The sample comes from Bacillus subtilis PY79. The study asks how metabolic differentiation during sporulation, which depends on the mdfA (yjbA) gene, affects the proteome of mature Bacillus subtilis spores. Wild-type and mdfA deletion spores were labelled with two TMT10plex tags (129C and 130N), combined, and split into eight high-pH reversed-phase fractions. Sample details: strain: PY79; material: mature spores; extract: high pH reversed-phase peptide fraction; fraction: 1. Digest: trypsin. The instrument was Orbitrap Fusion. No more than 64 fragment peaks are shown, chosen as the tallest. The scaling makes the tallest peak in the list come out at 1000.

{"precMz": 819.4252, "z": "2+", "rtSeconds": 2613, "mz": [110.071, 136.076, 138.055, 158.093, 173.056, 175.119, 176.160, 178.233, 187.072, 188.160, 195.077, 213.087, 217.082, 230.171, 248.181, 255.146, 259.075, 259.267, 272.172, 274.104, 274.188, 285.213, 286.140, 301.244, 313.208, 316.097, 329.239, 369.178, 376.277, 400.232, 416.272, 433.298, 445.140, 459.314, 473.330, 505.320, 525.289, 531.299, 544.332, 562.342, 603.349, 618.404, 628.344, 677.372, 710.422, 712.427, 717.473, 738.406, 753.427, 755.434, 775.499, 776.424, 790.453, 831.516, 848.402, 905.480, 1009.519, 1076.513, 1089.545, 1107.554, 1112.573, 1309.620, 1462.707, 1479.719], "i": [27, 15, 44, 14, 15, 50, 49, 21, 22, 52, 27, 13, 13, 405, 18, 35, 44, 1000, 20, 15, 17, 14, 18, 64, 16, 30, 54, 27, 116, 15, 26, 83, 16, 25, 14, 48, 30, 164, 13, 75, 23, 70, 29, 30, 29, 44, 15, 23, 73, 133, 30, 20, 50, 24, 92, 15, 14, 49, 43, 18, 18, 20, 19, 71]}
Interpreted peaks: 230.171 cleaved tag; 301.244 a1; 329.239 b1; 376.277 y1; 416.272 b2; 433.298 y2; 531.299 b3; 544.332 y3-H2O; 562.342 y3; 677.372 y4; 790.453 y5; 848.402 b5; 905.480 y6; 1076.513 b7; 1089.545 y7-H2O; 1107.554 y7; 1309.620 y9
Best candidate: (tmt)-VSDW(ox)DLDEGK(tmt)
Conf.: very likely, 90%
Modifications: a TMT 6/10/11-plex tag on the N-terminus, oxidation on W4 and a TMT 6/10/11-plex tag on K10; Theoretical neutral mass: 1636.8350 Da; Precursor error: +0.5 ppm; Backbone bonds with an ion: 9 of 9; Protein match: Putative efflux system component YhbJ (yhbJ, O31593); Position in protein: 68-77; Species: Bacillus subtilis